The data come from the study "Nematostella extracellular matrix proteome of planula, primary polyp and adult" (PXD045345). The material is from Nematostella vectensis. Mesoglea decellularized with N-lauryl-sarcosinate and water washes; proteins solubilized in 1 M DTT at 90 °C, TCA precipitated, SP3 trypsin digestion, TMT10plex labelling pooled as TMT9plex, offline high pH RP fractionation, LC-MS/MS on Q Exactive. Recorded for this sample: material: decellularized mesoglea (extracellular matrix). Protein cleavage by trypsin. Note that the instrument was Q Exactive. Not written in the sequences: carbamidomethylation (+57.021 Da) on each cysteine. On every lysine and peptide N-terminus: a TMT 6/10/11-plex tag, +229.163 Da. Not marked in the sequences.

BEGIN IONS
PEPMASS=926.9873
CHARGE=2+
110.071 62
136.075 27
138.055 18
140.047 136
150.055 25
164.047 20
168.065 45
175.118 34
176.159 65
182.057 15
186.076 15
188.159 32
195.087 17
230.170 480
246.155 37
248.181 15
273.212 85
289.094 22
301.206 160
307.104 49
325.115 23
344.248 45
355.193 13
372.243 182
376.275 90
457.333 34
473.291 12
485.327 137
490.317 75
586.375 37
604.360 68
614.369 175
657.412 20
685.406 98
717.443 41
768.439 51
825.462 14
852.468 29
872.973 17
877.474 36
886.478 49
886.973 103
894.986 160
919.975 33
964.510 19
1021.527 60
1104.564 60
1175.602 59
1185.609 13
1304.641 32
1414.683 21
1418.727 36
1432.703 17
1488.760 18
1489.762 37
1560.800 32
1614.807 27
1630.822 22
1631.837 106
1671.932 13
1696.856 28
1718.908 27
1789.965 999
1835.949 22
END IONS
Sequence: AALEAM[+15.9949]GSCLNNK
Assignment confidence: very strong
Backbone bonds with an ion: 12 of 12; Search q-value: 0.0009; Protein match: glycine hydroxymethyltransferase (NEMVEDRAFT_v1g184037, A7S060); Neutral mass: 1851.960 Da
Fragment assignments: [(230.17, "cleaved tag"), (273.21, "a_1"), (301.21, "b_1"), (344.25, "a_2"), (372.24, "b_2"), (376.28, "y_1"), (457.33, "a_3"), (473.29, "y_2-NH3"), (485.33, "b_3"), (490.32, "y_2"), (586.38, "a_4"), (604.36, "y_3"), (614.37, "b_4"), (657.41, "a_5"), (685.41, "b_5"), (717.44, "y_4"), (768.44, "b_6-CH4SO"), (825.46, "b_7-CH4SO"), (877.47, "y_5"), (894.99, "precursor-CH4SO^2"), (964.51, "y_6"), (1021.53, "y_7"), (1104.56, "y_8-CH4SO"), (1175.60, "y_9-CH4SO"), (1185.61, "b_10-CH4SO"), (1304.64, "y_10-CH4SO"), (1488.76, "y_12-CH4SO")]